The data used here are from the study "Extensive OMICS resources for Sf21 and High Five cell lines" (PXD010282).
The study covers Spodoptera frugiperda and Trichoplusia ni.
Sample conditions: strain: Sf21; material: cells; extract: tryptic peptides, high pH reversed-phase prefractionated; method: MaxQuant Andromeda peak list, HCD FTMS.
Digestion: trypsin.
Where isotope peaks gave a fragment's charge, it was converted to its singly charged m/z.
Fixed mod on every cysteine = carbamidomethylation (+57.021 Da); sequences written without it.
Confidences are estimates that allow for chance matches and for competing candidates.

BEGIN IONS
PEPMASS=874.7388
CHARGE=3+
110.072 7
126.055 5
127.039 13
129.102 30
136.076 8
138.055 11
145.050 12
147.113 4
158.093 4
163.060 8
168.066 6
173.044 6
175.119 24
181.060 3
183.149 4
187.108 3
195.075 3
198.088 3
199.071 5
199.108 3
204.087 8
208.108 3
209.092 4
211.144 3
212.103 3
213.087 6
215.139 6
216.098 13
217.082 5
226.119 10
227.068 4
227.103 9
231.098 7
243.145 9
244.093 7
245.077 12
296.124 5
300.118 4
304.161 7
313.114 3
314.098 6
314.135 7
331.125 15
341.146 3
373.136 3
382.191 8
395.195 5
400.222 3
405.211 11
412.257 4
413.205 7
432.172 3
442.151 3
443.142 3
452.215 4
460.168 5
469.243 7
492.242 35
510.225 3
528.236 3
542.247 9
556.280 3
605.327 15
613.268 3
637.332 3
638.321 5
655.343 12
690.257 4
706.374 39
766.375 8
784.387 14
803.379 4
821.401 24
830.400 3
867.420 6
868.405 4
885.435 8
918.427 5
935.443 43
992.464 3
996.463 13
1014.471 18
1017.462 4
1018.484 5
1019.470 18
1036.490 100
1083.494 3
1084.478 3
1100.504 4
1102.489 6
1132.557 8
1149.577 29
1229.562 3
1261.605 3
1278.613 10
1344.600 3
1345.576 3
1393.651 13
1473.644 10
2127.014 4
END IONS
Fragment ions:
175.119	y1
304.161	y2
405.211	y3
492.242	y4
605.327	y5
706.374	y6
821.401	y7
935.443	y8
1036.490	y9
1149.577	y10
1278.613	y11
1393.651	y12
243.145	b2
469.243	b4
556.280	b5
655.343	b6
784.387	b7
885.435	b8
1014.471	b9
1229.562	b11
1344.600	b12
1473.644	b13
158.093	y1-NH3
803.379	y7-H2O
918.427	y8-NH3
1018.484	y9-H2O
1019.470	y9-NH3
1132.557	y10-NH3
1261.605	y11-NH3
226.119	b2-NH3
452.215	b4-NH3
637.332	b6-H2O
638.321	b6-NH3
766.375	b7-H2O
867.420	b8-H2O
868.405	b8-NH3
996.463	b9-H2O
1083.494	b10-H2O
1084.478	b10-NH3
542.247	b10-H2O^2
1100.504	b20-H2O^2
187.108	internal SV
198.088	internal SQ-H2O
199.071	internal ES-H2O
199.108	internal PE-CO
209.092	internal PE-H2O
212.103	internal NP
213.087	internal ET-H2O
215.139	internal IT
216.098	internal SQ
217.082	internal ES
227.068	internal DE-H2O
227.103	internal PE
231.098	internal ET
244.093	internal QD
245.077	internal DE
296.124	internal PES-H2O
313.114	internal SQD-H2O
314.135	internal PES
331.125	internal SQD
341.146	internal NPE
373.136	internal QDE
413.205	internal PESV
432.172	internal TNDT
460.168	internal ESQD
Shortlist:
1. KNPESVETESQDEITNDTISTER (about even)
2. KNPESVETESQDEITNDTLSTER (about even)